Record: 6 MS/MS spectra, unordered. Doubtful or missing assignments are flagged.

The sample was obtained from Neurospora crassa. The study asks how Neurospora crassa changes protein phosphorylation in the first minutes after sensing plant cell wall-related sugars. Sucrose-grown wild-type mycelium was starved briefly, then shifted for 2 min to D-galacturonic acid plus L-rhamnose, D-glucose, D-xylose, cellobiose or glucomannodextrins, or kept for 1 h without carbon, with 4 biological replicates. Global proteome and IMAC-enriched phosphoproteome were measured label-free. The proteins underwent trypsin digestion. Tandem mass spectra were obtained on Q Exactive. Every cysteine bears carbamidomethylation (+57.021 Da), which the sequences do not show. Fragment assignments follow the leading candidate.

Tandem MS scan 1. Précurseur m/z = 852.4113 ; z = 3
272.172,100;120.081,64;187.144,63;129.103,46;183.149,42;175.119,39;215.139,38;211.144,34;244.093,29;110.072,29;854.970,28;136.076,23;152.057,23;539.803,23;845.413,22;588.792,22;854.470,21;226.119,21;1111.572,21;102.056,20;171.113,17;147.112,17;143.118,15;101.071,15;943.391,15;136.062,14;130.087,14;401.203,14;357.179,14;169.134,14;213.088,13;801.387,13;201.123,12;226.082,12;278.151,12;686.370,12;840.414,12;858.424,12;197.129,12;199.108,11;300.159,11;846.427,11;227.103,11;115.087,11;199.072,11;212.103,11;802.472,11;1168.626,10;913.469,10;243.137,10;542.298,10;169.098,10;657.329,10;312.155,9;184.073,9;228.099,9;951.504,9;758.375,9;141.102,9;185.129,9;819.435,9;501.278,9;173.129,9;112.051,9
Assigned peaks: 102.056 E immonium, 175.119 y1, 187.144 a2, 197.129 b2-H2O, 215.139 b2, 244.093 internal DGA, 272.172 y2, 357.179 internal DGAL, 401.203 b4, 657.329 y6-H3PO4, 758.375 y7-H3PO4, 840.414 b9-H2O, 845.413 y8-H3PO4, 858.424 b9, 943.391 y8, 1168.626 y11-H3PO4
Peptide: TLADLTDGALESTPLLSTSNTT(ph)PR via the M+1 peak
P(correct): 50%
Alternatives: TLADLTDGALESTPLLSTS(ph)NTTPR via the M+1 peak 25%; TLADLTDGALESTPLLSTSNT(ph)TPR via the M+1 peak 10%
Positional isomers that this scan does not fully resolve.

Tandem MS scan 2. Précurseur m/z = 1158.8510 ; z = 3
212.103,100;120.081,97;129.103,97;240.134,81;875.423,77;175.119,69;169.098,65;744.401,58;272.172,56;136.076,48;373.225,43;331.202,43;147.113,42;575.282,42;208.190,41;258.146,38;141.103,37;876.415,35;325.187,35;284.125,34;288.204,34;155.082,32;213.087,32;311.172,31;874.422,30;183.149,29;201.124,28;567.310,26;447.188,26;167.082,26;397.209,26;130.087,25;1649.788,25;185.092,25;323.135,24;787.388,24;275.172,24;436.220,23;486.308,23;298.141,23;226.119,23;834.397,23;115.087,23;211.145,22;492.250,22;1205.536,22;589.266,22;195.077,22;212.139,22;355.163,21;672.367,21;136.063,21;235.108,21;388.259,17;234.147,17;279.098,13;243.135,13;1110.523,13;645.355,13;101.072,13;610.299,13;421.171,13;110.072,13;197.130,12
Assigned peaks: 101.072 Q immonium, 120.081 F immonium, 136.076 Y immonium, 175.119 y1, 272.172 y2, 373.225 y3, 486.308 y4, 672.367 y6, 787.388 y7, 874.422 y8, 875.423 y8 iso1
Peptide: TSTFS(ph)SLLGPFQVEGSADDNNSTYSDADITPR via the M+2 peak
P(correct): 10%
Alternatives: TSTFSS(ph)LLGPFQVEGSADDNNSTYSDADITPR via the M+2 peak 10%; T(ph)STFSSLLGPFQVEGSADDNNSTYSDADITPR via the M+2 peak 10%; TS(ph)TFSSLLGPFQVEGSADDNNSTYSDADITPR via the M+2 peak 10%
Positional isomers that this scan does not fully resolve.

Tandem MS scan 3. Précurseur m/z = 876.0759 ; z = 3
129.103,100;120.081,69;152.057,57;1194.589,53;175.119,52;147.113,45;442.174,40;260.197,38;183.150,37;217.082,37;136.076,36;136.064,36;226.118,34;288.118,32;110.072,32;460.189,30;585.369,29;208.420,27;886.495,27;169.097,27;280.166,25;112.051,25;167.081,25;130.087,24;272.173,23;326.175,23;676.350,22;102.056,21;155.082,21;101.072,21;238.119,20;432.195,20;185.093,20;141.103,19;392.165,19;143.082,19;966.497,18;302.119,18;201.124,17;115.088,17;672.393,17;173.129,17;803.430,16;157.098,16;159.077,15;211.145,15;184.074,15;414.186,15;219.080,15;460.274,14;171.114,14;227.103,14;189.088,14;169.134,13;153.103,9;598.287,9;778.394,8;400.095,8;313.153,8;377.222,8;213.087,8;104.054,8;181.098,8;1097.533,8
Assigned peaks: 102.056 E immonium, 129.103 y1-H2O, 130.087 y1-NH3, 147.113 y1, 189.088 a2, 217.082 b2, 260.197 y2, 288.118 b3, 460.274 y4, 676.350 y6, 886.495 y8
Peptide: TDAAGVSLPIS(ph)PASAGPS(ph)PISEAELK via the M+1 peak
P(correct): 25%
Alternatives: TDAAGVSLPISPAS(ph)AGPS(ph)PISEAELK via the M+1 peak 20%; TDAAGVS(ph)LPISPASAGPS(ph)PISEAELK via the M+1 peak 15%; TDAAGVSLPIS(ph)PAS(ph)AGPSPISEAELK via the M+1 peak 10%
Positional isomers that this scan does not fully resolve.

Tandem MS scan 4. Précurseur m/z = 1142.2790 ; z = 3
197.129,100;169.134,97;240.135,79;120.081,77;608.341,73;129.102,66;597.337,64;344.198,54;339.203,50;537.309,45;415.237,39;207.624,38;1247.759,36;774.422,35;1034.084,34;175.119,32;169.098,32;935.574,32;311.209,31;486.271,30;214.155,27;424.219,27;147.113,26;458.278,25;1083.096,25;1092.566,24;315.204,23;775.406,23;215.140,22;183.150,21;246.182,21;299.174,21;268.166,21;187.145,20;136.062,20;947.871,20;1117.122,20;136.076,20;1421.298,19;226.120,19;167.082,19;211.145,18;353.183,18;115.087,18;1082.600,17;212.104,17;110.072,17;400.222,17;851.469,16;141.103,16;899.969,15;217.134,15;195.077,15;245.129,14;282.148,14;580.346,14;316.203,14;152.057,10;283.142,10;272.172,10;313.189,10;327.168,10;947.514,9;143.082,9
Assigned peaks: 115.087 a2, 120.081 F immonium, 129.102 y1-H2O, 143.082 b2, 147.113 y1, 240.135 b3, 268.166 internal APV, 282.148 internal PPS, 283.142 internal PAN, 299.174 y6++, 311.209 a4, 313.189 internal PSK, 315.204 y3, 327.168 internal PSAA, 339.203 b4, 344.198 internal PVF, 353.183 internal PPSA, 415.237 internal APVF, 424.219 internal PPSAA, 458.278 a5, 486.271 b5, 597.337 y6, 935.574 y9, 1034.084 y20++, 1117.122 y22-H3PO4++, 1247.759 y12
Peptide: AAPVFPPSAALAPS(ph)PPQQNLAAPSKPLKPANPAK via the M+1 peak
P(correct): 90%
Modifications: phosphorylation on S14
Intensity explained: 46%

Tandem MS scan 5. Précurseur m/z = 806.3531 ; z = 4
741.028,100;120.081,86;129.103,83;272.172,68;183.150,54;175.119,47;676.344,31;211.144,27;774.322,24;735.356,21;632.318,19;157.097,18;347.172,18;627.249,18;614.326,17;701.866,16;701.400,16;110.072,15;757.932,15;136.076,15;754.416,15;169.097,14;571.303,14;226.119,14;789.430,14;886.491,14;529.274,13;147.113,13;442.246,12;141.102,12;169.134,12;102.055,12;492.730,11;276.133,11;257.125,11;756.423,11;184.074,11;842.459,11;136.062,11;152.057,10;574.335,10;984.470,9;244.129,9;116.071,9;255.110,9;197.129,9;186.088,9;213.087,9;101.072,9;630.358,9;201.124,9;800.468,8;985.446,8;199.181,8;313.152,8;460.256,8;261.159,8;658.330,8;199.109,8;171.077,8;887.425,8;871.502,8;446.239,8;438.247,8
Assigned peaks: 102.055 E immonium, 110.072 H immonium, 120.081 F immonium, 129.103 a2, 141.102 internal AP-CO, 157.097 b2, 169.097 internal AP, 169.134 internal PV-CO, 175.119 y1, 183.150 internal PL-CO, 197.129 internal PV, 211.144 internal PL, 213.087 internal PD, 226.119 b3-H2O, 244.129 b3, 261.159 internal LF, 272.172 y2, 442.246 y4-H3PO4, 492.730 y8++, 529.274 y5-H3PO4, 627.249 y5, 676.344 y6-H3PO4, 754.416 b8, 774.322 y6, 789.430 y7-H3PO4, 886.491 y8-H3PO4, 984.470 y8
Peptide: GVSDKPVAPEEMSPHPDDT(ph)PAPLFSTS(ph)PR via the M+1 peak
P(correct): 40%
Alternatives: GVSDKPVAPEEMS(ph)PHPDDTPAPLFSTS(ph)PR via the M+1 peak 35%
Positional isomers that this scan does not fully resolve.

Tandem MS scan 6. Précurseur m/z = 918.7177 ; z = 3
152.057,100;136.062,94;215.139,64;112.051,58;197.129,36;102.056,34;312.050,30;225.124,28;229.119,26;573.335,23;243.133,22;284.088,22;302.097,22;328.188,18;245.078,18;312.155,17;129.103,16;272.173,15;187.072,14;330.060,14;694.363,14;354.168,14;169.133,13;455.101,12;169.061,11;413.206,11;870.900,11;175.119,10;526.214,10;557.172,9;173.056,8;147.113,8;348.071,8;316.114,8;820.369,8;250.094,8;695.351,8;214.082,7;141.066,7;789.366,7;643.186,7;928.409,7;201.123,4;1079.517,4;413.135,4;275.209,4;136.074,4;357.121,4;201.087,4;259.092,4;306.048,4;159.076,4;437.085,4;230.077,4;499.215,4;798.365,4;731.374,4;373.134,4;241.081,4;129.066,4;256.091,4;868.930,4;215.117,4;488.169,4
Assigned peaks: 102.056 a1, 129.103 y1-H2O, 147.113 y1, 215.139 a2, 225.124 b2-H2O, 243.133 b2, 275.209 y2, 284.088 internal EGD-H2O, 302.097 internal EGD, 312.155 internal PVD, 316.114 internal DEA, 354.168 b3-H2O, 373.134 internal GDEA, 413.206 internal TPVD, 526.214 b5-H2O, 573.335 y5, 798.365 y15-H3PO4++, 928.409 y8
Peptide: ELEGDEAGTGTPVDTSS(ph)VTSS(ph)PSNKK via the M+1 peak
P(correct): 15%
Alternatives: ELEGDEAGTGTPVDTS(ph)SVTSS(ph)PSNKK via the M+1 peak 10%; ELEGDEAGTGTPVDT(ph)SSVTSS(ph)PSNKK via the M+1 peak 10%
Positional isomers that this scan does not fully resolve.